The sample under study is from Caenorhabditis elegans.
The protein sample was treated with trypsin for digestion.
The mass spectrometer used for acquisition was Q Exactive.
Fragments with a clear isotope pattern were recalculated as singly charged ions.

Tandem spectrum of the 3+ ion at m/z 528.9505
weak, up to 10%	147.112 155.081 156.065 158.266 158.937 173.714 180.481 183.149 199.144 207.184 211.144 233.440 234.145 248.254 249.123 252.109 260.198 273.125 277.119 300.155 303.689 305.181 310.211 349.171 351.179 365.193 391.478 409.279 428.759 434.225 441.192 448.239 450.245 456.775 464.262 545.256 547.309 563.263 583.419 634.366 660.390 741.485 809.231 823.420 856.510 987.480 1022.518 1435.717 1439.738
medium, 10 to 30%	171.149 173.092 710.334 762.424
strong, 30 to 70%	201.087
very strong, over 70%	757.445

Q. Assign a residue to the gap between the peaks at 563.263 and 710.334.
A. The observed gap, 147.071, agrees with the residue mass of phenylalanine (F), 147.068.

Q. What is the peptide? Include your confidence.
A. VVNHIAQLFEEASK
Estimated confidence: high, 99%
Not ruled out: none in contention

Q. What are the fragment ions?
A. {"147.11": "y1", "171.15": "a2", "199.14": "b2", "234.15": "y2", "305.18": "y3", "351.18": "internal VNH", "365.19": "internal NHI", "434.23": "y4", "450.25": "b4", "464.26": "internal VNHI", "545.26": "y5-H2O", "563.26": "y5", "634.37": "b6", "710.33": "y6", "762.42": "b7", "823.42": "y7", "1022.52": "y9"}

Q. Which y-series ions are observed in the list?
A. y1, y2, y3, y4, y5, y6, y7 and y9.